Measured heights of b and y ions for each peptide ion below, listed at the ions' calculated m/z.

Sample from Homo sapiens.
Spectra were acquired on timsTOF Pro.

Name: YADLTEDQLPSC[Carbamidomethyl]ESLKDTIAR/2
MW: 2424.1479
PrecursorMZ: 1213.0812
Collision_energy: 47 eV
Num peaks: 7
350.13 47 b3
460.29 86 y4
463.22 100 b4
575.31 59 y5
808.34 73 b7
1049.48 59 b9
1376.68 14 y12

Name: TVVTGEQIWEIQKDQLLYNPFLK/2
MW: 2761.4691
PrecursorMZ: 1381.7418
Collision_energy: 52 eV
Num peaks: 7
504.32 100 y4
587.30 60 b6
618.36 13 y5
781.42 30 y6
1014.53 31 b9
1384.71 34 b12
1506.83 34 y12

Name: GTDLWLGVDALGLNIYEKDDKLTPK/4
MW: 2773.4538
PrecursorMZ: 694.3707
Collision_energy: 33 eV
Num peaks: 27
244.17 62 y2
274.10 92 b3
345.21 36 y3
387.19 92 b4
458.30 73 y4
537.30 100 y9^2+
573.27 52 b5
586.39 27 y5
618.83 39 y10^2+
675.37 68 y11^2+
686.35 17 b6
701.42 62 y6
732.39 71 y12^2+
788.93 56 y13^2+
816.45 57 y7
817.44 93 y14^2+
842.44 12 b8
873.99 81 y15^2+
909.50 26 y16^2+
944.54 36 y8
967.02 44 y17^2+
1016.55 31 y18^2+
1028.50 30 b10
1037.53 30 b19^2+
1045.06 79 y19^2+
1073.58 73 y9
1101.60 12 y20^2+

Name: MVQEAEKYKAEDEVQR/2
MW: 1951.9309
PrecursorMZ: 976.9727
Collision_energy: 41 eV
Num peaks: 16
231.12 49 b2
359.17 66 b3
402.25 21 y3
531.29 45 y4
559.25 21 b5
646.32 66 y5
688.30 23 b6
775.36 66 y6
816.39 45 b7
846.40 45 y7
974.49 100 y8
979.46 87 b8
1107.55 47 b9
1137.55 92 y9
1394.69 21 y11
1422.66 62 b12

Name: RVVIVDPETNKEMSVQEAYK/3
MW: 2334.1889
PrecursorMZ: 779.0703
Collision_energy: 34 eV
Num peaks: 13
310.18 31 y2
390.24 69 b7^2+
510.26 38 y4
682.42 83 b6
690.88 78 b12^2+
737.38 17 y6
756.40 60 b13^2+
824.41 69 y7
827.39 100 y14^2+
849.45 29 b15^2+
955.46 58 y8
1084.50 36 y9
1095.05 81 b19^2+